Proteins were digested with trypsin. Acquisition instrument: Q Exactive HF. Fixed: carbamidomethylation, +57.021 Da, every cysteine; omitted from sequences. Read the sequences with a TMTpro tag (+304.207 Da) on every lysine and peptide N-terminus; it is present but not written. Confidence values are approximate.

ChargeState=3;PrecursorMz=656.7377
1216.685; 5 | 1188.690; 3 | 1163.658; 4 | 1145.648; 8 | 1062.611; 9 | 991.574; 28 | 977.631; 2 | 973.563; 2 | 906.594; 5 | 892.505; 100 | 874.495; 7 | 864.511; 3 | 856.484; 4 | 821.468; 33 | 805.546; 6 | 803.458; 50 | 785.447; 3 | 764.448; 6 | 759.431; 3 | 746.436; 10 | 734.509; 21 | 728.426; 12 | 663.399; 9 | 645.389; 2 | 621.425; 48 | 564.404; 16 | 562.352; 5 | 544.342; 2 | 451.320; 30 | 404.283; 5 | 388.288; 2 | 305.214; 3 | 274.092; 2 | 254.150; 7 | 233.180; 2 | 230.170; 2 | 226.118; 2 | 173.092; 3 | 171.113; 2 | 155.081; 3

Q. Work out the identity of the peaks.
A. 451.320 is y1+, 564.404 is y2+, 621.425 is y3+, 734.509 is y4+, 805.546 is y5+, 906.594 is y6+, 977.631 is y7+, 404.283 is b1+, 562.352 is b3+, 663.399 is b4+, 764.448 is b5+, 821.468 is b6+, 892.505 is b7+, 991.574 is b8+, 1062.611 is b9+, 1163.658 is b10+, 544.342 is b3-H2O+, 645.389 is b4-H2O+, 746.436 is b5-H2O+, 803.458 is b6-H2O+, 874.495 is b7-H2O+, 973.563 is b8-H2O+, 1145.648 is b10-H2O+, 1216.685 is b11-H2O+, 864.511 is a7+, 155.081 is int(AT-H2O), 171.113 is int(AV), 173.092 is int(AT), 305.214 is whole tag

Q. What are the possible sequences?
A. VSATTGAVATALGLK
Assignment confidence: 99%

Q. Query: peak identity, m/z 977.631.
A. For m/z 977.631, the assignment is y7+: the last 7 residues (ATALGLK), charge 1+.

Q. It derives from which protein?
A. Sideroflexin-3 (Sfxn3, Q9JHY2), residues 151 to 165.